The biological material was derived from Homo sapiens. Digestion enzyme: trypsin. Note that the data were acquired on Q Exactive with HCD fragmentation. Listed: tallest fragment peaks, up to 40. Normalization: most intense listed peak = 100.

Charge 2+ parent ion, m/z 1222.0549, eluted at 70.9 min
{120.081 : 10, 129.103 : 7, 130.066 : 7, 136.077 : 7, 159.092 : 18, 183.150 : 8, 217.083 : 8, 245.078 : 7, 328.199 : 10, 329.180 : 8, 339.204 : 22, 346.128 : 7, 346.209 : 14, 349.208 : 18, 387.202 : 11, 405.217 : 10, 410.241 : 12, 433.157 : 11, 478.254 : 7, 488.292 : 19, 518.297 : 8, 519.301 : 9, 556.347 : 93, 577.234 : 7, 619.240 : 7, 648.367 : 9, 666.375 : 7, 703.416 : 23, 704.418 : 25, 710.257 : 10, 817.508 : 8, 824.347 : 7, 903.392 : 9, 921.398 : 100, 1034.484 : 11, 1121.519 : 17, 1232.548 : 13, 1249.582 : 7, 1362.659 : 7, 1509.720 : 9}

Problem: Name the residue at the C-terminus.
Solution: Lysine [K].

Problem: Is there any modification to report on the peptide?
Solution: Yes; carbamidomethylation on C16 and a heavy SILAC label on K21.

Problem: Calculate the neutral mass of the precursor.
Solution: The calculation (m/z − 1.00728) × 2 returns 2442.095 Da.

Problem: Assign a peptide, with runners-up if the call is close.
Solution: WSTDEVSEFIQSLPGC[+57.0215]EEHGK[+8.0142] (prob. 99%)

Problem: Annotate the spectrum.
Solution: 120.08 [imm F] | 159.09 [imm W] | 346.13 [int TDE] | 349.21 [y(3)] | 433.16 [int STDE] | 478.25 [y(4)] | 619.24 [b(5)] | 710.26 [int PGC[+57.0215]EEH] | 824.35 [y(7)] | 903.39 [y(8)-H2O] | 921.40 [y(8)] | 1034.48 [y(9)] | 1121.52 [y(10)] | 1232.55 [y(11)-NH3] | 1249.58 [y(11)] | 1362.66 [y(12)] | 1509.72 [y(13)]

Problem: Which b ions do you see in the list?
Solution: b5.

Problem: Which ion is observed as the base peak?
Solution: You are looking at y(8) at m/z 921.398, which corresponds to the last 8 residues (PGCEEHGK), charge 1+.

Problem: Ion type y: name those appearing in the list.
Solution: y3, y4, y7, y8, y9, y10, y11, y12 and y13.